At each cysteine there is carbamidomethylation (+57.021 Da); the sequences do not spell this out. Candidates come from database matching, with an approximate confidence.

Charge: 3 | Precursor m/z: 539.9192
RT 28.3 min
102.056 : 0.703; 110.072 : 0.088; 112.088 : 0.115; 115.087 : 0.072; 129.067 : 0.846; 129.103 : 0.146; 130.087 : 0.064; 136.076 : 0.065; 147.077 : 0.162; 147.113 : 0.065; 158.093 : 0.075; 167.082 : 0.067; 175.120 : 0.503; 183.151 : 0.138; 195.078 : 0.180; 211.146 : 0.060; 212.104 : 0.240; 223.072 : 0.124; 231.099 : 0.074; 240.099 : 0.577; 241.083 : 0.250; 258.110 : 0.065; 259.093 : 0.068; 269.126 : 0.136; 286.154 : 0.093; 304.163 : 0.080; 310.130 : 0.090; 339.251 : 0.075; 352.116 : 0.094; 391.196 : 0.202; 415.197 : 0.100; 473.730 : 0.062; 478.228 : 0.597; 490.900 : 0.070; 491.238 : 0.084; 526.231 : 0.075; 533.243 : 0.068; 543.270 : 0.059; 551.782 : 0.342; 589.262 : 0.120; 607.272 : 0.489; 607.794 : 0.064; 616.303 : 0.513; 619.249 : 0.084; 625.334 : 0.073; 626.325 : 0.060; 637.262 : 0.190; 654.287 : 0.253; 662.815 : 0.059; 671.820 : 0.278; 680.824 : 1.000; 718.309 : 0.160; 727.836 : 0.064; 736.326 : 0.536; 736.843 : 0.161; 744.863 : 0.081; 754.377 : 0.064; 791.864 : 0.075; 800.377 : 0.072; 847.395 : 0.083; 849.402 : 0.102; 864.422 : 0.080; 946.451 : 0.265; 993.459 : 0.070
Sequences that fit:
1) EQEERPLEESSER (confidence 99%)
Formula: C64H104N20O29 | Theoretical neutral mass: 1616.7278 Da | Precursor error: +4.9 ppm | Species: Candida albicans | Measured neutral mass: 1616.736 Da | Order not shown by the fragments: E1-Q2, L7-E8
Peak identities: 175.120 y1 | 304.163 y2 | 391.196 y3 | 478.228 y4 | 607.272 y5 | 849.402 y7 | 946.451 y8 | 473.730 y8++ | 551.782 y9++ | 616.303 y10++ | 680.824 y11++ | 258.110 b2 | 158.093 y1-NH3 | 286.154 y2-H2O | 589.262 y5-H2O | 718.309 y6-H2O | 543.270 y9-NH3++ | 607.794 y10-NH3++ | 671.820 y11-H2O++ | 240.099 b2-H2O | 241.083 b2-NH3 | 654.287 b5-H2O | 864.422 b7-H2O | 102.056 a1 | 183.151 PL-CO internal | 211.146 PL internal | 231.099 EE-CO internal | 259.093 EE internal | 415.197 EER internal | 112.088 imm. R-NH3

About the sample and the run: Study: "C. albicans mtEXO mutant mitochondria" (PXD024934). Organism(s): Candida albicans. Sample details: material: isolated mitochondria; extract: FASP trypsin digest. Enzymatic digestion was performed using trypsin. Spectra from LTQ Orbitrap Elite, fragmentation method HCD.